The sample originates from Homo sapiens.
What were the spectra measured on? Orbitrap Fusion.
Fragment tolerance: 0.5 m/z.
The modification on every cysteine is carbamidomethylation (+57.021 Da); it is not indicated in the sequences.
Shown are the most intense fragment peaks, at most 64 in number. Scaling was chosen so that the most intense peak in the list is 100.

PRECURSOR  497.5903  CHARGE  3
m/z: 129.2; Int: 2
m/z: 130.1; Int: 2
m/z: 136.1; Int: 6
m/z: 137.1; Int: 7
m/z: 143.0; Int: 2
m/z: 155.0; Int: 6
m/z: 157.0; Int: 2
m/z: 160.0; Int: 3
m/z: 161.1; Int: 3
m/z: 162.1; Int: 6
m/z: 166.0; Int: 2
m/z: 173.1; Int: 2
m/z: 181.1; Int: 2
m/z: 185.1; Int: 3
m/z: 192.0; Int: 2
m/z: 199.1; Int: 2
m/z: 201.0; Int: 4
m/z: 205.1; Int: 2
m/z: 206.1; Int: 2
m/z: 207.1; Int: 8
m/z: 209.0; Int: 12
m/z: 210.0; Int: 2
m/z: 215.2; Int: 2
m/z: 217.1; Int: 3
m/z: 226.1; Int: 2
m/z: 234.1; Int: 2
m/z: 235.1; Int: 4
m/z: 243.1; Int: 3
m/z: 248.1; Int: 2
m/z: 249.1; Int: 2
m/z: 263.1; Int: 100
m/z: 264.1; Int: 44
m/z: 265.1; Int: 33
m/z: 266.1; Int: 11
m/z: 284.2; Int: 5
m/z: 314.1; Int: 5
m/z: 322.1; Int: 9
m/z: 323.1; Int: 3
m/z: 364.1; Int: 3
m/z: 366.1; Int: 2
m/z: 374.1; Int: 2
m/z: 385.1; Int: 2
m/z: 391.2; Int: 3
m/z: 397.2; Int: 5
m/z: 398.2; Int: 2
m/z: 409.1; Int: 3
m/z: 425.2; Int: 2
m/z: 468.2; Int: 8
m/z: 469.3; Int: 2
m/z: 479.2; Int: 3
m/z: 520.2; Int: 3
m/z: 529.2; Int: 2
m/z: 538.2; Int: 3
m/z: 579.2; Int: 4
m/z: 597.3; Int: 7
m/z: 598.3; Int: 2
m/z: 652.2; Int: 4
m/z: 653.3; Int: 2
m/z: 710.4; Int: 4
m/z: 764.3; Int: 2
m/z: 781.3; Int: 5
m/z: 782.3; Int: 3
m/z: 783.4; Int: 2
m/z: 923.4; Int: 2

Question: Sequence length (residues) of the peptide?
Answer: Its length is 13 residues.

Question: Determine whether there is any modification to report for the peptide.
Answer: Yes, it has a heavy SILAC label on K13.

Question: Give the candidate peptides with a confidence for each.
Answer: AHLSENELEALEK(+8) [near certain]

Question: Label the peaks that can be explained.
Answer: 137.1 (y1-H2O), 155.0 (y1), 181.1 (a2), 209.0 (b2), 284.2 (y2), 322.1 (b3), 397.2 (y3), 409.1 (b4), 468.2 (y4), 469.3 (y4 isotope), 520.2 (b5-H2O), 538.2 (b5), 579.2 (y5-H2O), 597.3 (y5), 598.3 (y5 isotope), 652.2 (b6), 653.3 (b6 isotope), 781.3 (b7), 782.3 (b7 isotope)